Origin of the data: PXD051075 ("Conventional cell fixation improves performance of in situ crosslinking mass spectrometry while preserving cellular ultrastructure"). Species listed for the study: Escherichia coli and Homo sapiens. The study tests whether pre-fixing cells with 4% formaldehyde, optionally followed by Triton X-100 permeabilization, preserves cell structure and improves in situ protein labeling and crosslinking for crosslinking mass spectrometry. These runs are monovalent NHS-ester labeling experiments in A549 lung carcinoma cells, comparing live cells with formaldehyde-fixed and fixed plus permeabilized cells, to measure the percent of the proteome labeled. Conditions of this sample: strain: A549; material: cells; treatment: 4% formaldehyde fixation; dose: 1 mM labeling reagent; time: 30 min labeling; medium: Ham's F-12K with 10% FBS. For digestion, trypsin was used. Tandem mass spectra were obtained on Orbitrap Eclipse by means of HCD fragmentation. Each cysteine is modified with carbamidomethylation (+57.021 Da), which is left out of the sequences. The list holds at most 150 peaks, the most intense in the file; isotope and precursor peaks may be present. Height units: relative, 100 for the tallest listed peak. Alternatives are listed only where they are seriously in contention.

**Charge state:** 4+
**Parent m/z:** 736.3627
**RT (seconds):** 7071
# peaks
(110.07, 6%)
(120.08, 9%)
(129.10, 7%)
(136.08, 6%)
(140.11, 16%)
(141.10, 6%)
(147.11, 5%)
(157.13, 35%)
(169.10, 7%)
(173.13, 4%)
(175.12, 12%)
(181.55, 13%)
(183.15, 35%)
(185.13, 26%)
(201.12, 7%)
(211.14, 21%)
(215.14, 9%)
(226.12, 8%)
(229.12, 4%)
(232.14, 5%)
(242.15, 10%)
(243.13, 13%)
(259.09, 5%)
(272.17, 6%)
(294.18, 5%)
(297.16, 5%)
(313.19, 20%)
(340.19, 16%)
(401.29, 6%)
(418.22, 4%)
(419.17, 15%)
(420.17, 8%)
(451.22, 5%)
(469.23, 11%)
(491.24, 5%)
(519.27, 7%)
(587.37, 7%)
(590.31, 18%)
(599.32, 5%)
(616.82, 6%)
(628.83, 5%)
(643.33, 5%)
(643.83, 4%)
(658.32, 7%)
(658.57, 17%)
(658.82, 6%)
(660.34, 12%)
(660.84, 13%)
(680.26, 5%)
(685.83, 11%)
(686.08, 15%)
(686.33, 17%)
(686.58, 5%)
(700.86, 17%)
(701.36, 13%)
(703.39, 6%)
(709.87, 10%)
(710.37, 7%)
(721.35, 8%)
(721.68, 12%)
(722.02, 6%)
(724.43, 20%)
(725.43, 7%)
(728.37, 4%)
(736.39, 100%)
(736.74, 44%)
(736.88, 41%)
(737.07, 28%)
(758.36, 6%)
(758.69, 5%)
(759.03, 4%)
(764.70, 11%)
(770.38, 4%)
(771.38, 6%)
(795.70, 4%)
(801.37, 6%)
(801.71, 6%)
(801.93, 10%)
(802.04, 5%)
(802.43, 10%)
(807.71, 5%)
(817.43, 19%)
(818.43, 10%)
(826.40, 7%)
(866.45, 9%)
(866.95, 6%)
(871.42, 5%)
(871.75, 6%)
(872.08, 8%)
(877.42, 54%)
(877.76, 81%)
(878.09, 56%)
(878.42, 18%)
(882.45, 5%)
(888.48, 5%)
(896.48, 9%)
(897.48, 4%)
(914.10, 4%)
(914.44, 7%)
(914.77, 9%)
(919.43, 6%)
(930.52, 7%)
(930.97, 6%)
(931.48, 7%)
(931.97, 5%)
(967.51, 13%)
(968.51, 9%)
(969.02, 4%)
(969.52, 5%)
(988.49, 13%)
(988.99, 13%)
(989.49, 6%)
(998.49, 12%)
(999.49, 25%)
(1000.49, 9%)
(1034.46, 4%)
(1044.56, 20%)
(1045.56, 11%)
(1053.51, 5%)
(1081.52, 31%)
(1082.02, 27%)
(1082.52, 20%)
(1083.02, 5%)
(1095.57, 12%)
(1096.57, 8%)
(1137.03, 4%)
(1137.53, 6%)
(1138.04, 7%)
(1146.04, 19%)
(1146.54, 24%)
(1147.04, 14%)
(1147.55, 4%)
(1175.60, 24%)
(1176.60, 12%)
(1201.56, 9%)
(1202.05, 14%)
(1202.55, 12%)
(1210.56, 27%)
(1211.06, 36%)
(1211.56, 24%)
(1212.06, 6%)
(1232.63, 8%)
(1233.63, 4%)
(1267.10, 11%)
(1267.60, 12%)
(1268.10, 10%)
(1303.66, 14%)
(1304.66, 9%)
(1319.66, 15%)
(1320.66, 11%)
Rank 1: ALQPLEEGEDEEK[+56.0262]VSHQAGDHWLIR (probable, 90%)
Modified residues: propionylation on K13
Molecular formula: C128H196N36O44
Mass error: +0.4 ppm
Matched intensity: 58%
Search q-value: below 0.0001
Observed mass: 2941.422 Da
Order not fixed by the main ion series: A1-L2, G8-D10, G19-D20
Peak annotations: 110.07 Imm-H, 157.13 a2, 175.12 y1, 183.15 internal PL-CO, 185.13 b2, 211.14 internal PL, 215.14 internal LE-CO, 226.12 internal QP, 242.15 y5 3+, 243.13 internal LE, 259.09 internal EE, 313.19 b3, 340.19 internal PLE, 401.29 y3, 469.23 internal PLEE, 587.37 y4, 616.82 y10 2+, 658.32 y22 4+, 658.57 y22 4+ iso1, 658.82 y22 4+ iso2, 660.34 y11 2+, 660.84 y11 2+ iso1, 700.86 y12-H2O 2+, 701.36 y12-H2O 2+ iso1, 709.87 y12 2+, 710.37 y12 2+ iso1, 721.35 y18 3+, 721.68 y18 3+ iso1, 722.02 y18 3+ iso2, 724.43 y5, 725.43 y5 iso1, 801.93 y13 2+, 802.43 y13 2+ iso1, 866.45 y14 2+, 866.95 y14 2+ iso1, 877.42 y22 3+, 877.76 y22 3+ iso1, 878.09 y22 3+ iso2, 878.42 y22 3+ iso3, 896.48 y7, 897.48 y7 iso1, 930.97 y15 2+, 931.48 y15 2+ iso1, 931.97 y15 2+ iso2, 967.51 y8, 968.51 y8 iso1, 969.52 y8 iso2, 1081.52 y18 2+, 1082.02 y18 2+ iso1, 1082.52 y18 2+ iso2, 1083.02 y18 2+ iso3, 1095.57 y9, 1096.57 y9 iso1, 1137.03 y19-H2O 2+, 1137.53 y19-H2O 2+ iso1, 1138.04 y19-H2O 2+ iso2, 1146.04 y19 2+, 1146.54 y19 2+ iso1, 1147.04 y19 2+ iso2, 1147.55 y19 2+ iso3, 1201.56 y20-H2O 2+, 1202.05 y20-H2O 2+ iso1, 1202.55 y20-H2O 2+ iso2, 1210.56 y20 2+, 1211.06 y20 2+ iso1, 1211.56 y20 2+ iso2, 1212.06 y20 2+ iso3, 1232.63 y10, 1233.63 y10 iso1, 1267.10 y21 2+, 1267.60 y21 2+ iso1, 1268.10 y21 2+ iso2, 1319.66 y11, 1320.66 y11 iso1